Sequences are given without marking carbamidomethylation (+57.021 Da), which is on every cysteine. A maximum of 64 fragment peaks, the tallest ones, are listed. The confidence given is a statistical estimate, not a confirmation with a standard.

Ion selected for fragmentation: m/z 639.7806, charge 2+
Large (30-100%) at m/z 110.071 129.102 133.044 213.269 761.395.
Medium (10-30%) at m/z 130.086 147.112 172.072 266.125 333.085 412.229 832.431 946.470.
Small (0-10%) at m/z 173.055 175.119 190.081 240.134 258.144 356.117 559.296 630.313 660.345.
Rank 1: DGCNATTFHQK (99%)
Modifications: only the fixed ones
Elemental formula: C52H79N17O19S
Error: +0.6 ppm
Explained intensity: 78%
Backbone bonds with an ion: 8 of 10
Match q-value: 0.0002
Measured neutral mass: 1277.547 Da
Annotation:
| m/z | ion |
|---|---|
| 110.071 | Imm-H |
| 129.102 | y1-H2O |
| 130.086 | y1-NH3 |
| 133.044 | Imm-C(cam) |
| 147.112 | y1 |
| 173.055 | b2 |
| 258.144 | y2-NH3 |
| 266.125 | internal HQ |
| 333.085 | b3 |
| 412.229 | y3 |
| 559.296 | y4 |
| 660.345 | y5 |
| 761.395 | y6 |
| 832.431 | y7 |
| 946.470 | y8 |

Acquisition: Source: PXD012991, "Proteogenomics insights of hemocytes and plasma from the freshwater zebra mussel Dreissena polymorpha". The sample under study is from Dreissena polymorpha. The peptides come from proteins digested with trypsin. Spectrometer: Q Exactive.